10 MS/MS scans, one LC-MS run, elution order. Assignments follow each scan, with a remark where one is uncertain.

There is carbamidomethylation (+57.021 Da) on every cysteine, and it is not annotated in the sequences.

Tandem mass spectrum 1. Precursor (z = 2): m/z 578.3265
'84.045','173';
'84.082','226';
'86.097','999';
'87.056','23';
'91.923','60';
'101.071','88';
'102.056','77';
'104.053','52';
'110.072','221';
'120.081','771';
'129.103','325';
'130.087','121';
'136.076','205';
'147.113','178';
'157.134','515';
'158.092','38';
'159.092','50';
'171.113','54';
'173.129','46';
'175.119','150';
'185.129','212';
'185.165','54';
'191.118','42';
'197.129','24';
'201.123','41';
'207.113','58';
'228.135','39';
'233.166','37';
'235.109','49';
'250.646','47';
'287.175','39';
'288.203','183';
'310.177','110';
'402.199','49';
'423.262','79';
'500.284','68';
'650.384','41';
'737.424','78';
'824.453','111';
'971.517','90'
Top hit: ALFSSGAVLYK
Est. probability: 99%
Labelled peaks:
m/z 84.082: Imm-K-NH3
m/z 86.097: Imm-L/I
m/z 120.081: Imm-F
m/z 129.103: y1-H2O
m/z 130.087: y1-NH3
m/z 136.076: Imm-Y
m/z 147.113: y1
m/z 157.134: a2
m/z 171.113: internal AV
m/z 185.129: b2
m/z 207.113: internal FS-CO
m/z 228.135: internal GAV
m/z 235.109: internal FS
m/z 310.177: y2
m/z 423.262: y3
m/z 650.384: y6
m/z 737.424: y7
m/z 824.453: y8
m/z 971.517: y9

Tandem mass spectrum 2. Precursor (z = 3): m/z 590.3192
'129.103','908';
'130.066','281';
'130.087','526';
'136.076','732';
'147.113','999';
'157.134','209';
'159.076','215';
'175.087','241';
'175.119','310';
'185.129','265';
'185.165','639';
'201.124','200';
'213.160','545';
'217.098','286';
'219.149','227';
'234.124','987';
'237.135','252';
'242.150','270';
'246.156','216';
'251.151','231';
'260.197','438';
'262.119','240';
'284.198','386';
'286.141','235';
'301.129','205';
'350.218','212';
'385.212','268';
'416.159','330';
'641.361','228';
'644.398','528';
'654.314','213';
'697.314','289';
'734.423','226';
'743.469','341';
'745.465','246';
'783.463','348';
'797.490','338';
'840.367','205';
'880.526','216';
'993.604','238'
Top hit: NFDYHVLHVAVDVIK
Est. probability: 99%
Labelled peaks:
m/z 129.103: y1-H2O
m/z 130.087: y1-NH3
m/z 136.076: Imm-Y
m/z 147.113: y1
m/z 234.124: a2
m/z 260.197: y2
m/z 262.119: b2
m/z 286.141: internal AVD
m/z 350.218: internal HVL
m/z 416.159: internal DYH
m/z 644.398: y6
m/z 743.469: y7
m/z 880.526: y8
m/z 993.604: y9

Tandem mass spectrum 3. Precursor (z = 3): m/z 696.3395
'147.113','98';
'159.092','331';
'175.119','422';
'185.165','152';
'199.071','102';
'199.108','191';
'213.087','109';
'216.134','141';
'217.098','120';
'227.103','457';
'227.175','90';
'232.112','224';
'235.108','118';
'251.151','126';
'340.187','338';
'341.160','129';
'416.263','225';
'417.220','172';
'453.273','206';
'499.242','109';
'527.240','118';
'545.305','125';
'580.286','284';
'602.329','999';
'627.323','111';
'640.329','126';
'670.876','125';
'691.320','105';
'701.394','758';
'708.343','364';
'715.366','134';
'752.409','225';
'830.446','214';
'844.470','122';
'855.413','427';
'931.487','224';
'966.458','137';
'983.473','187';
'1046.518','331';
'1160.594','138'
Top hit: FDPELLFNQQFQYQNR
Est. probability: 90%
Labelled peaks:
m/z 175.119: y1
m/z 235.108: a2
m/z 340.187: internal PEL
m/z 417.220: y3
m/z 453.273: internal PELL
m/z 580.286: y4
m/z 691.320: y5-NH3
m/z 708.343: y5
m/z 715.366: b6
m/z 855.413: y6
m/z 983.473: y7

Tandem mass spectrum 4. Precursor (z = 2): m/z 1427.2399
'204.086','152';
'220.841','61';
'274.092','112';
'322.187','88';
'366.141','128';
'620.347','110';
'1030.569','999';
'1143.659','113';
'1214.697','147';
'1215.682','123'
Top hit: GGGGFGGGPGPGGLQSGQTIALPAQGLIEFR
Est. probability: 60%
Labelled peaks:
m/z 322.187: y2
m/z 1030.569: y9
m/z 1143.659: y10
m/z 1214.697: y11

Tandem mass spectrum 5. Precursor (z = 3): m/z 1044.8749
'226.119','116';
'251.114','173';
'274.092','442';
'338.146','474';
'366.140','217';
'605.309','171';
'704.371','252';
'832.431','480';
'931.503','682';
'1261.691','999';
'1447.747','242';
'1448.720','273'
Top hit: (ac)-AHSPVAVQVPGMQNNIADPEELFTKLER
Est. probability: 90%
Labelled peaks:
m/z 251.114: b2
m/z 338.146: b3
m/z 605.309: b6
m/z 704.371: b7
m/z 832.431: b8
m/z 931.503: b9
m/z 1261.691: y10
m/z 1447.747: y12

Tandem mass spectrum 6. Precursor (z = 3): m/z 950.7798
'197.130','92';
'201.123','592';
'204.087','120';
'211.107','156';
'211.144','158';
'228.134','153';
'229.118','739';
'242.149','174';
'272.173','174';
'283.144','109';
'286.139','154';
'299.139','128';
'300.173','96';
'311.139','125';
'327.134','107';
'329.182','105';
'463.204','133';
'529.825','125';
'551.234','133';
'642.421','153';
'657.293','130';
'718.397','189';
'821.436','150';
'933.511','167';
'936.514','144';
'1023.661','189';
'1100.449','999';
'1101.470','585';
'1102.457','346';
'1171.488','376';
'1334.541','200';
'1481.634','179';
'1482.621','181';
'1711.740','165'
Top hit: EVIQSDGLWLVEFYAPWCGHCQR
Est. probability: 90%
Labelled peaks:
m/z 201.123: a2
m/z 211.107: b2-H2O
m/z 229.118: b2
m/z 242.149: internal IQ
m/z 272.173: internal LW-CO
m/z 283.144: internal FY-CO
m/z 286.139: internal DGL
m/z 300.173: internal LW
m/z 311.139: internal FY
m/z 329.182: internal IQS
m/z 463.204: y3
m/z 657.293: y5
m/z 1100.449: y8
m/z 1171.488: y9
m/z 1334.541: y10
m/z 1481.634: y11

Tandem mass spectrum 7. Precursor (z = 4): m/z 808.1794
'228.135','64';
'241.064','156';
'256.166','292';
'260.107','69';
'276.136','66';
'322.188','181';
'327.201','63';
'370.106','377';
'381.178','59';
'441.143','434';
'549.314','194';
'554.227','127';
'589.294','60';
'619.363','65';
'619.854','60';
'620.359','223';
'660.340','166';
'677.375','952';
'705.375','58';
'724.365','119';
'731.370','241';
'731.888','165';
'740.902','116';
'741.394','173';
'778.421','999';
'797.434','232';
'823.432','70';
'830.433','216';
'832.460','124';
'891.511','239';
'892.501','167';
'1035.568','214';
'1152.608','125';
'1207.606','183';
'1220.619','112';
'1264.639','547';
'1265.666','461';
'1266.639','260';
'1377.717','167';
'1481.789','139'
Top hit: LAAAYNLLQHGITNLCVIGGDGSLTGANIFR
Est. probability: 99%
Labelled peaks:
m/z 228.135: internal NL
m/z 256.166: b3
m/z 260.107: internal CV
m/z 322.188: y2
m/z 327.201: b4
m/z 549.314: y4
m/z 620.359: y5
m/z 660.340: y6-NH3
m/z 677.375: y6
m/z 731.888: b14-H2O 2+
m/z 740.902: b14 2+
m/z 778.421: y7
m/z 797.434: b15 2+
m/z 891.511: y8
m/z 1035.568: y10
m/z 1152.608: b11
m/z 1207.606: y12
m/z 1264.639: y13
m/z 1377.717: y14

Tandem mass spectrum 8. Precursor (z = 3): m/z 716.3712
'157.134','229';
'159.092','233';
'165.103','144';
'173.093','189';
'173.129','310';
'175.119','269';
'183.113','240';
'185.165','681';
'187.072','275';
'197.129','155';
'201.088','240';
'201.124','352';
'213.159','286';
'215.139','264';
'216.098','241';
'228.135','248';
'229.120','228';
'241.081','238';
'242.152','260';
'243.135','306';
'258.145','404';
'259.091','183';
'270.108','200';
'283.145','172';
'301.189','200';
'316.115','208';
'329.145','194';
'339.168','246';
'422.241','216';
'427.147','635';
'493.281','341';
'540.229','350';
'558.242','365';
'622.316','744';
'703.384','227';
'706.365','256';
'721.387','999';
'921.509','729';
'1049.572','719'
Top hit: EGEELIQAEVQSLVEAFQK
Est. probability: 99%
Labelled peaks:
m/z 173.093: internal AE-CO
m/z 173.129: internal SL-CO
m/z 183.113: internal SL-H2O
m/z 185.165: internal LV-CO
m/z 187.072: b2
m/z 201.088: internal AE
m/z 201.124: internal SL
m/z 213.159: internal LV
m/z 215.139: internal EL-CO
m/z 216.098: internal QS
m/z 228.135: internal VQ
m/z 229.120: internal EV
m/z 241.081: internal EE-H2O
m/z 242.152: internal IQ
m/z 243.135: internal EL
m/z 258.145: y2-NH3
m/z 259.091: internal EE
m/z 316.115: b3
m/z 329.145: internal QAE
m/z 422.241: y3
m/z 427.147: b4-H2O
m/z 493.281: y4
m/z 540.229: b5-H2O
m/z 558.242: b5
m/z 622.316: y5
m/z 703.384: y6-H2O
m/z 721.387: y6
m/z 921.509: y8
m/z 1049.572: y9

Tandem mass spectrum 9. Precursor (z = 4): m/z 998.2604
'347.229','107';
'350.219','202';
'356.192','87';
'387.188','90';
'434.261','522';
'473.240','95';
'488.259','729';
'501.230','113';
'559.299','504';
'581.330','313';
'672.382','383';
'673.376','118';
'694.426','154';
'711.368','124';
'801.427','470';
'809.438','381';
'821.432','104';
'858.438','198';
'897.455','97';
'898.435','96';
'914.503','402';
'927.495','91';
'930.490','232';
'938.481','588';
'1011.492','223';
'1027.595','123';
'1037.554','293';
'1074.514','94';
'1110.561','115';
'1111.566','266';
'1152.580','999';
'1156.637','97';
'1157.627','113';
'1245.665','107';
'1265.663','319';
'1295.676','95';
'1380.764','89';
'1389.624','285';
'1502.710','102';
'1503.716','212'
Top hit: TGIDNPIFDTEEGIVLESPHYAVNILDVEDLFSSLK
Est. probability: 90%
Labelled peaks:
m/z 347.229: y3
m/z 387.188: b4
m/z 434.261: y4
m/z 473.240: a5
m/z 501.230: b5
m/z 581.330: y5
m/z 711.368: b7
m/z 809.438: y7
m/z 858.438: b8
m/z 938.481: y8
m/z 1037.554: y9
m/z 1074.514: b10
m/z 1152.580: y10
m/z 1265.663: y11
m/z 1389.624: b13
m/z 1502.710: b14

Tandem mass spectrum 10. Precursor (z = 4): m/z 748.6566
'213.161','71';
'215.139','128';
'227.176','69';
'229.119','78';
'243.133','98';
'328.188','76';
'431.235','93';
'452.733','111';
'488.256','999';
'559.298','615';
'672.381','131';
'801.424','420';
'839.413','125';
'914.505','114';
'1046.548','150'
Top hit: IGVGAPVYM(ox)AAVLEYLTAEILELAGNAAR
Est. probability: 90%
Labelled peaks:
m/z 213.161: internal VL
m/z 215.139: internal LT
m/z 227.176: internal IL
m/z 243.133: internal LE
m/z 431.235: y4
m/z 488.256: y5
m/z 559.298: y6
m/z 672.381: y7
m/z 801.424: y8
m/z 914.505: y9
m/z 1046.548: b11

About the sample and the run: The specimen is from Mus musculus. The study asks how glucose availability shapes the cargo of extracellular vesicles released by gastric cancer cells. GAN-KP mouse gastric cancer cells were cultured in normal glucose, high glucose or long-term high glucose (a model of chronic diabetes), and EVs from the conditioned media were profiled by proteomics and transcriptomics. Proteins were digested with trypsin. Instrument = Q Exactive.